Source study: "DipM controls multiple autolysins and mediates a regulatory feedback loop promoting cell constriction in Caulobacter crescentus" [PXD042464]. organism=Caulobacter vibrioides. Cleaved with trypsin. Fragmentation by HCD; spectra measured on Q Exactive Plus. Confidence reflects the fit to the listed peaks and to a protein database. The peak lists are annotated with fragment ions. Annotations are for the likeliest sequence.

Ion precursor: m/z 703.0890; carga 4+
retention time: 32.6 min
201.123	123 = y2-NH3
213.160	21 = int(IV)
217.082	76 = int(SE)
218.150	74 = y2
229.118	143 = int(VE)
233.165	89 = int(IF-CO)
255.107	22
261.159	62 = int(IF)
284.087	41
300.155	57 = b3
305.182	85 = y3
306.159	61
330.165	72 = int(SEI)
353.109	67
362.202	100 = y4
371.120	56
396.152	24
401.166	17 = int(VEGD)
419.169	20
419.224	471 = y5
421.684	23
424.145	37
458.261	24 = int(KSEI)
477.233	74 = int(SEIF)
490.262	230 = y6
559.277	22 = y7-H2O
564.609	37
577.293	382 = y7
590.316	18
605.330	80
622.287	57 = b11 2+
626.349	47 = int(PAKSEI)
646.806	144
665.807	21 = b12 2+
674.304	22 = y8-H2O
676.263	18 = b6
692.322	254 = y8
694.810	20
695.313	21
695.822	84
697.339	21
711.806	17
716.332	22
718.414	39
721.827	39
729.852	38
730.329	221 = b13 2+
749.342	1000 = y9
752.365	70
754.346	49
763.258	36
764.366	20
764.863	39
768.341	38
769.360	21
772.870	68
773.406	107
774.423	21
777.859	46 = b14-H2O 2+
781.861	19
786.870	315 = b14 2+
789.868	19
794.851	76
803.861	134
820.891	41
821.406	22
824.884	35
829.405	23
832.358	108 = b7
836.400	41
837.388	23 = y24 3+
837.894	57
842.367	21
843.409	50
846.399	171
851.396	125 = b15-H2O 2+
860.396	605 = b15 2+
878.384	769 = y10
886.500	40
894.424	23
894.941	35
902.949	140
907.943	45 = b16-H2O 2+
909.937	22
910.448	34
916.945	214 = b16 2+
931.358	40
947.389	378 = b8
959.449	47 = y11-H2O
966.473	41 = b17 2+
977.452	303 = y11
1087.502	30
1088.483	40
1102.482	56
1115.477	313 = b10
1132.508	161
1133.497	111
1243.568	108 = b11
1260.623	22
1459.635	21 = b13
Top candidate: LADC(cam)SERDPAKSEIFIVEGDSAGGSAK
Confidence: 0.99
Modifications: carbamidomethylation on C4 | Molecular formula: C117H189N33O45S | Calculated mass: 2808.3236 Da | Error: +1.2 ppm | Intensity explained: 72% | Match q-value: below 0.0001 | Protein: DNA gyrase subunit B (gyrB, B8GXQ0) | Position in protein: 424-450 | Measured neutral mass: 2808.327 Da